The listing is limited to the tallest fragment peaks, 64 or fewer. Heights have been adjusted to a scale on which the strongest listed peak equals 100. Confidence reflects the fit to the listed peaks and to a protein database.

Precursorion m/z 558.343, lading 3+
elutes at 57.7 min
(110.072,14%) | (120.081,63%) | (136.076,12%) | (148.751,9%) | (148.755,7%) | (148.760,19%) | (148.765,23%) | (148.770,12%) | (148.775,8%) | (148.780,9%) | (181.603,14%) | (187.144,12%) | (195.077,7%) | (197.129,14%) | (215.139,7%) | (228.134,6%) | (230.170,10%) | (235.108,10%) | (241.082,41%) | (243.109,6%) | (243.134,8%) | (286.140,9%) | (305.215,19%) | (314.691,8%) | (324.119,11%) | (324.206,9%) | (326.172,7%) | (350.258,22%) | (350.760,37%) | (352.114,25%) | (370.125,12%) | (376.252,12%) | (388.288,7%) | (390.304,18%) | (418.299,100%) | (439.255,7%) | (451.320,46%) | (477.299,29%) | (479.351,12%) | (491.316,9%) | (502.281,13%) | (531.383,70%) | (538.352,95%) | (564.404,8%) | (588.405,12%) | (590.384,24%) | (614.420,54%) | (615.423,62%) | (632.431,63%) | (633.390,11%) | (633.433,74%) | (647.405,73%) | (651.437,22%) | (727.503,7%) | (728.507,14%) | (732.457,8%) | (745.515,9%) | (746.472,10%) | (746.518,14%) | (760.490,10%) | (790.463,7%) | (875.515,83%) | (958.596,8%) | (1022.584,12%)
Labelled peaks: 451.320 y1 +K(+304.21); 538.352 y2 +S; 651.437 y3 +L; 376.252 b1 +(+304.21)-A; 477.299 b2 +T; 590.384 b3 +I; 647.405 b4 +G; 760.490 b5 +I; 875.515 b6 +D; 1022.584 b7 +F; 286.140 GID internal; 120.081 imm F; 305.215 whole tag
Shortlist:
- (+304.21)-ATIGIDFLSK(+304.21): 99%
Mods: a TMTpro tag on the N-terminus and a TMTpro tag on K10; Intensity explained: 34%; Cleavages seen: 9 of 9; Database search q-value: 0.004; Neutral mass: 1672.007 Da; Peptide ends: one end was not made by the enzyme

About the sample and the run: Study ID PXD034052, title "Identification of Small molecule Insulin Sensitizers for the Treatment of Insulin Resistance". The sample was obtained from Mus musculus. Conditions of this sample: multiplex: pooled TMTpro-16plex channels of mixed experimental conditions. Cleavage enzyme: trypsin. Which instrument and fragmentation? Orbitrap Eclipse and HCD.